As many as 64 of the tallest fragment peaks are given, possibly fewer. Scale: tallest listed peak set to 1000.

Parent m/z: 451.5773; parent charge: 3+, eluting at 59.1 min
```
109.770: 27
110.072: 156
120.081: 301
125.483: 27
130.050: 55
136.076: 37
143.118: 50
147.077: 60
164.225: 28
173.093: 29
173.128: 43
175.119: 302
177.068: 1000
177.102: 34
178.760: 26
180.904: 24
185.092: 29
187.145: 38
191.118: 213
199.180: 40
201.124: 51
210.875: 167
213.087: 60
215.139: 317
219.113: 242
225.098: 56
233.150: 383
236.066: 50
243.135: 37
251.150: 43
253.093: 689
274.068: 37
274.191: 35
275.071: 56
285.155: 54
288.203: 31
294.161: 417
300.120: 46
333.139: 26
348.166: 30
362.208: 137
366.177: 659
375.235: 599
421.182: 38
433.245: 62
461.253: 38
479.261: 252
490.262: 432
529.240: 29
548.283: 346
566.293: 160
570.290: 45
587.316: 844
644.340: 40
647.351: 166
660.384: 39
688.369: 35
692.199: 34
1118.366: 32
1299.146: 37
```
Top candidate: DHLISVTPDSIR
ID confidence: 99%
PTMs: none
Monoisotopic mass: 1351.7096 Da
Precursor error: +0.4 ppm
Cleavages seen: 10 of 11
Protein match: Inter-alpha-trypsin inhibitor heavy chain H5 (ITIH5, Q86UX2)
Location: 345-356
Precursor neutral mass: 1351.710 Da
Order not shown by the fragments: D1-H2
Peak assignments: 110.072 imm(H), 173.128 IS-28 internal, 175.119 y1, 185.092 PD-28 internal, 201.124 IS internal, 213.087 PD internal, 225.098 a2, 251.150 HL internal, 253.093 b2, 285.155 y5-18^2, 288.203 y2, 294.161 y5^2, 300.120 PDS internal, 348.166 b3-18, 366.177 b3, 375.235 y3, 461.253 b4-18, 479.261 b4, 490.262 y4, 548.283 b5-18, 566.293 b5, 570.290 y5-17, 587.316 y5, 647.351 b6-18, 688.369 y6

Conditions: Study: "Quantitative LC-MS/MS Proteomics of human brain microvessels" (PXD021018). The material is from Homo sapiens. Experimental condition: material: brain microvessels; extract: tryptic peptides (FASP). For digestion, trypsin was used. Tandem mass spectra were obtained on Q Exactive HF by means of HCD fragmentation.